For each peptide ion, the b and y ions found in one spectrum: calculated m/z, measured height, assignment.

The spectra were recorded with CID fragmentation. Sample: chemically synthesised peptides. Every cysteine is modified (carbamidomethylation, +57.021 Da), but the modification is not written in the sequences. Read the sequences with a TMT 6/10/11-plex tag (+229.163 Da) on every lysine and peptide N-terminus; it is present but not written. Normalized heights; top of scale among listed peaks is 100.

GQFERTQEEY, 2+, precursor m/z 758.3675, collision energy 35
m/z: 287.192 int: 3 ann: b1
m/z: 415.250 int: 9 ann: b2
m/z: 424.235 int: 6 ann: b5^2
m/z: 474.759 int: 3 ann: b6^2
m/z: 538.788 int: 11 ann: b7^2
m/z: 562.319 int: 8 ann: b3
m/z: 568.225 int: 1 ann: y4
m/z: 603.309 int: 39 ann: b8^2
m/z: 667.831 int: 100 ann: b9^2
m/z: 669.273 int: 2 ann: y5
m/z: 691.361 int: 27 ann: b4
m/z: 825.374 int: 21 ann: y6
m/z: 847.462 int: 4 ann: b5
m/z: 948.510 int: 2 ann: b6
m/z: 954.416 int: 4 ann: y7
m/z: 1076.569 int: 2 ann: b7
m/z: 1101.485 int: 8 ann: y8
m/z: 1205.611 int: 3 ann: b8
m/z: 1229.543 int: 3 ann: y9

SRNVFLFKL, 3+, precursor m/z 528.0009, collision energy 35
m/z: 237.155 int: 17 ann: b2^2
m/z: 294.177 int: 26 ann: b3^2
m/z: 317.202 int: 2 ann: b1
m/z: 343.711 int: 15 ann: b4^2
m/z: 417.245 int: 51 ann: b5^2
m/z: 448.794 int: 4 ann: y5^2
m/z: 473.303 int: 43 ann: b2
m/z: 489.360 int: 62 ann: y2
m/z: 547.321 int: 30 ann: b7^2
m/z: 633.400 int: 4 ann: y8^2
m/z: 636.428 int: 100 ann: y3
m/z: 686.415 int: 6 ann: b4
m/z: 725.950 int: 8 ann: b8^2
m/z: 749.512 int: 43 ann: y4
m/z: 833.483 int: 9 ann: b5
m/z: 896.581 int: 15 ann: y5
m/z: 946.567 int: 11 ann: b6
m/z: 995.649 int: 8 ann: y6
m/z: 1093.636 int: 6 ann: b7
m/z: 1109.692 int: 4 ann: y7

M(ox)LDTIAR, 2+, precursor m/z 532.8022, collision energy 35
m/z: 175.119 int: 6 ann: y1
m/z: 246.156 int: 1 ann: y2
m/z: 359.240 int: 2 ann: y3
m/z: 377.206 int: 4 ann: b1
m/z: 460.288 int: 100 ann: y4
m/z: 490.290 int: 3 ann: b2
m/z: 575.315 int: 2 ann: y5
m/z: 605.317 int: 55 ann: b3
m/z: 688.399 int: 8 ann: y6
m/z: 706.364 int: 5 ann: b4
m/z: 819.448 int: 9 ann: b5
m/z: 890.485 int: 12 ann: b6